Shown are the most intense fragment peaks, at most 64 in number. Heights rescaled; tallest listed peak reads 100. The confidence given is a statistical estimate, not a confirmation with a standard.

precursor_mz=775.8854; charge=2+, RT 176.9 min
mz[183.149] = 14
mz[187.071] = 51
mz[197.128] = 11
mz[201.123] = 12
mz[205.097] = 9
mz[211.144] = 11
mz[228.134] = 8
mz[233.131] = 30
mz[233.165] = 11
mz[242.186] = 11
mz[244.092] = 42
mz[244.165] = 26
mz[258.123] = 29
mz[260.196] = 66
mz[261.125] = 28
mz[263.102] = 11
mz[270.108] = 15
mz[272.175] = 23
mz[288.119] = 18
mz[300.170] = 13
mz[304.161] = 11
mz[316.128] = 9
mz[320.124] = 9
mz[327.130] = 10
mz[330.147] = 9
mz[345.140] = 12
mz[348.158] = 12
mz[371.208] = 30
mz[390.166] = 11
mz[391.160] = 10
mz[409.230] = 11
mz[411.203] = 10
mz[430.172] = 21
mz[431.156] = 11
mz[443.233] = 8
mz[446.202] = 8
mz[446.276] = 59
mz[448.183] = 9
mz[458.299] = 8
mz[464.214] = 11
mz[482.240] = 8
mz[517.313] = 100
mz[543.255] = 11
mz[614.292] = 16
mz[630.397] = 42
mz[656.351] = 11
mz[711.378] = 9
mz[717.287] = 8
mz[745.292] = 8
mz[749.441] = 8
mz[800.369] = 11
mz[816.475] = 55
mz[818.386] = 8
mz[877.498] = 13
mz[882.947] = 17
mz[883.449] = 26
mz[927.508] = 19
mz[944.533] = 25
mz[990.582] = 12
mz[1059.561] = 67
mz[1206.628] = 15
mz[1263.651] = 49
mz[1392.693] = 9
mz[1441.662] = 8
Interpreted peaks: y4 (517.31) | y8 (1059.56) | y2 (260.20) | y3 (446.28) | y6 (816.48) | int. GE (187.07) | y10 (1263.65) | y5 (630.40) | int. DQ (244.09) | int. WIA (371.21) | int. AW (258.12) | y7 (944.53) | int. WI-CO (272.18) | int. DQW (430.17) | y7-NH3 (927.51) | b3 (288.12) | y9 (1206.63) | b3-H2O (270.11) | int. WI (300.17) | b4 (345.14) | int. DQWI (543.26) | y2-H2O (242.19) | int. FD (263.10) | b4-H2O (327.13) | int. FDQ (391.16) | int. GF (205.10) | int. GFDQ (448.18) | int. GFD (320.12) | y11 (1392.69) | b7-H2O (717.29)
Proposed sequence: TGEGFDQWIAWLK
Posterior probability: 0.99
Next best: none in contention
Modified residues: none | Chemical formula: C74H103N17O20 | Backbone bonds with an ion: 10 of 12 | Source protein: Hydrogenase accessory protein HypB (hypB, Q8KBI9) | Species: Chlorobaculum tepidum | Order not shown by the fragments: T1-G2, L12-K13

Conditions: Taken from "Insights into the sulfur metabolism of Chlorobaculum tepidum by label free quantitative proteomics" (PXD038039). Sampled organism(s): Chlorobaculum tepidum TLS. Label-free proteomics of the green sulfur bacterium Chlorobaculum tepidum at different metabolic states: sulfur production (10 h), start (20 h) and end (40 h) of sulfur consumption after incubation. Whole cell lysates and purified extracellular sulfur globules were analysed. Conditions of this sample: material: whole cell lysate; time: 20 hours post incubation. The protease used was trypsin. The spectra were recorded with HCD fragmentation.